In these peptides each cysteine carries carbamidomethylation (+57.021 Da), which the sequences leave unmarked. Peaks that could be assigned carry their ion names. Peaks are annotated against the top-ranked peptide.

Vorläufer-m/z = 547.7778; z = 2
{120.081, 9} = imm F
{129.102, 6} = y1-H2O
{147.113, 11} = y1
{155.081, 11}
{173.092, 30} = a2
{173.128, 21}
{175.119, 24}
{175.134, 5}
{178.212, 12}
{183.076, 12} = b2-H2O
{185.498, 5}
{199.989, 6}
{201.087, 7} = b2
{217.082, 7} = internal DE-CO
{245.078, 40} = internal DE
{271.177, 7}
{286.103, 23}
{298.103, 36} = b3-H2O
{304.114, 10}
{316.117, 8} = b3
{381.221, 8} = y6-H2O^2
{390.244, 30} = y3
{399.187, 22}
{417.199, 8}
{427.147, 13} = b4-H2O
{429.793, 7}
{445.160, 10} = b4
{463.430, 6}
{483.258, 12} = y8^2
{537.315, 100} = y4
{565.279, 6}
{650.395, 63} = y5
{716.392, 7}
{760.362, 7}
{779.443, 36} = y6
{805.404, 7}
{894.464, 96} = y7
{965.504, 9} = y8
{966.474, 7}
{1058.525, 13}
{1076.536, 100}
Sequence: EADELFSRK, 99%
PTMs: none; Molecular formula: C47H75N13O17; Calculated mass: 1093.5404 Da; Mass error: +0.6 ppm; Cleavages seen: 7 of 8; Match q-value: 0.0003; Observed mass: 1093.541 Da; Residues whose order the peaks leave open: S7-R8

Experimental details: The study covers Spodoptera frugiperda and Trichoplusia ni. Conditions of this sample: strain: High Five; material: cells; extract: tryptic peptides, high pH reversed-phase prefractionated; method: MaxQuant Andromeda peak list, HCD FTMS. For digestion, trypsin was used. Multiply charged fragments may be listed at their singly charged m/z, since the data were charge-deconvoluted.